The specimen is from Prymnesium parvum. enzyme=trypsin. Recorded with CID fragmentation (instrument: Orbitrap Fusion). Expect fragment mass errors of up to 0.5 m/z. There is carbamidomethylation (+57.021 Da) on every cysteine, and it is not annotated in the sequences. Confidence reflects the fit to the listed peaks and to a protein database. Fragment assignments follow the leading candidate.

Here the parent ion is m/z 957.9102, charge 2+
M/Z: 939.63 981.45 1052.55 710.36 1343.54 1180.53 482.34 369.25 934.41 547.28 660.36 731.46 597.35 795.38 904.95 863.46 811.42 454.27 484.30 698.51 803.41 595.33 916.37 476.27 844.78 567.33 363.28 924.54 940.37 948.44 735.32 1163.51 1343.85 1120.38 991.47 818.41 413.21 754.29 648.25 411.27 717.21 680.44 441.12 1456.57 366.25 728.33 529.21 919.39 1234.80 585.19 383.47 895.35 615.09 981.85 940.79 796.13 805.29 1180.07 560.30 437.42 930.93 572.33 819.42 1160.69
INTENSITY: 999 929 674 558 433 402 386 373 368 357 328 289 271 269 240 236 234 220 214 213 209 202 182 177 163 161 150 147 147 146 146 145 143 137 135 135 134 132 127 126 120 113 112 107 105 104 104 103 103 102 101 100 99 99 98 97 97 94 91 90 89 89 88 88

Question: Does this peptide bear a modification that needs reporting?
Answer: None.

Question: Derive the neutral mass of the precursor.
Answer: (m/z − 1.00728) × 2 = 1913.806 Da.

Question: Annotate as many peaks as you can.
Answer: 441.12 is b4-H2O+ | 482.34 is y9-H2O++ | 572.33 is b5+ | 648.25 is y6+ | 735.32 is b6+ | 795.38 is y7+ | 863.46 is b7+ | 916.37 is b8-H2O+ | 924.54 is y8+ | 934.41 is b8+ | 981.45 is y9+ | 991.47 is b9+ | 1052.55 is y10+ | 1120.38 is b10+ | 1163.51 is y11-NH3+ | 1180.53 is y11+ | 1343.54 is y12+ | 1456.57 is y13+

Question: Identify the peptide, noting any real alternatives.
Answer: EAEELYQAGEFDEAGEK (prob. 0.99)

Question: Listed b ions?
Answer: b5, b6, b7, b8, b9 and b10.

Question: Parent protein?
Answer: CHAT domain-containing protein (AB1Y20_005599, A0AB34J4N6), residues 86 to 102.

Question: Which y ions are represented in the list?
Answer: y6, y7, y8, y9, y10, y11, y12 and y13.